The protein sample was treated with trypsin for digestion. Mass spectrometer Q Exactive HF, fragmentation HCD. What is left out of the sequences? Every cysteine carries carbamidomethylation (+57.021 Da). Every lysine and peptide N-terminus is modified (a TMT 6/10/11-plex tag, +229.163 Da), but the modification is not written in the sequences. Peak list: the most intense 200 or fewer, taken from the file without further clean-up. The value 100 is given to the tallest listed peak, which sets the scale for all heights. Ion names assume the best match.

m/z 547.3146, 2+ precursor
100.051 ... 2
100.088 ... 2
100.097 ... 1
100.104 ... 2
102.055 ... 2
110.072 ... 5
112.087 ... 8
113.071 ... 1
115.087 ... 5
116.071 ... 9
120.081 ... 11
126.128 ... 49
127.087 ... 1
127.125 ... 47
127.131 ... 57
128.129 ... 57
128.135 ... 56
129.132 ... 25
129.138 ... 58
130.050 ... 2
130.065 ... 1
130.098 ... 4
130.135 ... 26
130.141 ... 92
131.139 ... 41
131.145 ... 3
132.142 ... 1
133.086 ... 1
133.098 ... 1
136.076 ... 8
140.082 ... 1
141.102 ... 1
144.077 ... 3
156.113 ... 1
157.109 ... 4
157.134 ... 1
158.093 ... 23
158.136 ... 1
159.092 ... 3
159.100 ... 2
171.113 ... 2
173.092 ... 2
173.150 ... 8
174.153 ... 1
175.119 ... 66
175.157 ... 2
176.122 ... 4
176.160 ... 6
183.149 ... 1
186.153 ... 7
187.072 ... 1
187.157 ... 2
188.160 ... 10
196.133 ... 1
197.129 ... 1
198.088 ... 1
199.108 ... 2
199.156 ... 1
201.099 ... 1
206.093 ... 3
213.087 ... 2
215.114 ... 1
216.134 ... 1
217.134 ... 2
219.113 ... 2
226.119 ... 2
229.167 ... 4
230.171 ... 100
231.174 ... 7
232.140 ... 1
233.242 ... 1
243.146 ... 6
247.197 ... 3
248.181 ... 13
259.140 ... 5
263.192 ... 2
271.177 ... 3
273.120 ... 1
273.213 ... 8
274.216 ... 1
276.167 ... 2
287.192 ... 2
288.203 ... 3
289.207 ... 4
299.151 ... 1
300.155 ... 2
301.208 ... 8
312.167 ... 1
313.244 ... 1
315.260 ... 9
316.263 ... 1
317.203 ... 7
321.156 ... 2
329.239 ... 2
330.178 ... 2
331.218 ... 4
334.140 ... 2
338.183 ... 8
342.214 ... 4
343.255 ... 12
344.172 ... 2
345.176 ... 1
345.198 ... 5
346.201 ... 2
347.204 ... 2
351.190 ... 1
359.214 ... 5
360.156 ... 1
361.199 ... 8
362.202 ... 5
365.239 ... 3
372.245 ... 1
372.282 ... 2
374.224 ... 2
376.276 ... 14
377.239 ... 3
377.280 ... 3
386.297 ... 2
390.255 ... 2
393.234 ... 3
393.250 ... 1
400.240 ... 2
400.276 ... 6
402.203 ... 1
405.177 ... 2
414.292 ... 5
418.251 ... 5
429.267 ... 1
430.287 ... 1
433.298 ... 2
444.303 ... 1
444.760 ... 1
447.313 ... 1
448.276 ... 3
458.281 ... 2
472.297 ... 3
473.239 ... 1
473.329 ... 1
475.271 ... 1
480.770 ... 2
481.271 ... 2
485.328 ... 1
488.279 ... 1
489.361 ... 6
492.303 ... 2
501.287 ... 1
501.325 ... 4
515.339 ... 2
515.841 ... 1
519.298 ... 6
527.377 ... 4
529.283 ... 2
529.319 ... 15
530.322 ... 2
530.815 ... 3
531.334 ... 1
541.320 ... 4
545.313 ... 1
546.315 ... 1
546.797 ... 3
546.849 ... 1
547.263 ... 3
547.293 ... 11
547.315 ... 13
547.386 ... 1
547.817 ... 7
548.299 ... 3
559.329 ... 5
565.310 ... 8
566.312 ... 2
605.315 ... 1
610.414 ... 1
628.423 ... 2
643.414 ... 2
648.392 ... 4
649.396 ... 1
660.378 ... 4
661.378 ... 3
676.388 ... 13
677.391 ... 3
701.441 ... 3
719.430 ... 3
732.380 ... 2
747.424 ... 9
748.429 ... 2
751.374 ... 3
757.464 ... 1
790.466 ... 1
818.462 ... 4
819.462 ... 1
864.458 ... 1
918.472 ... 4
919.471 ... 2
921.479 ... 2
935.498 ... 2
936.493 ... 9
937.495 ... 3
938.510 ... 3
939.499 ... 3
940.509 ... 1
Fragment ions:
  175.119 y1
  276.167 y2
  565.310 y5
  751.374 y7
  343.255 b1
  400.276 b2
  529.319 b3
  676.388 b4
  747.424 b5
  818.462 b6
  157.109 y1-H2O
  158.093 y1-NH3
  259.140 y2-NH3
  330.178 y3-NH3
  315.260 a1
  372.282 a2
  501.325 a3
  648.392 a4
  719.430 a5
  790.466 a6
  547.315 precursor^2
  334.140 internal GEF
  405.177 internal GEFA
  102.055 immonium E
  112.087 immonium R-NH3
  120.081 immonium F
  230.171 cleaved tag
  126.128 reporter ion
  127.125 reporter ion
  127.131 reporter ion
  128.129 reporter ion
  128.135 reporter ion
  129.132 reporter ion
  129.138 reporter ion
  130.135 reporter ion
  130.141 reporter ion
  131.139 reporter ion
  131.145 reporter ion
  132.142 reporter ion+i
  176.122 y1+i
  231.174 cleaved tag+i
  316.263 a1+i
  530.322 b3+i
  547.817 precursor^2+i
  566.312 y5+i
  649.396 a4+i
  677.391 b4+i
  748.429 b5+i
  819.462 b6+i
Ranked matches:
1) LGEFAATR - 99%
Formula: C46[13C]4H81N12[15N]O14
Calculated mass: 1092.6130 Da
Bond coverage: 7 of 7
Neutral mass: 1092.615 Da
Stretches of unproven order: none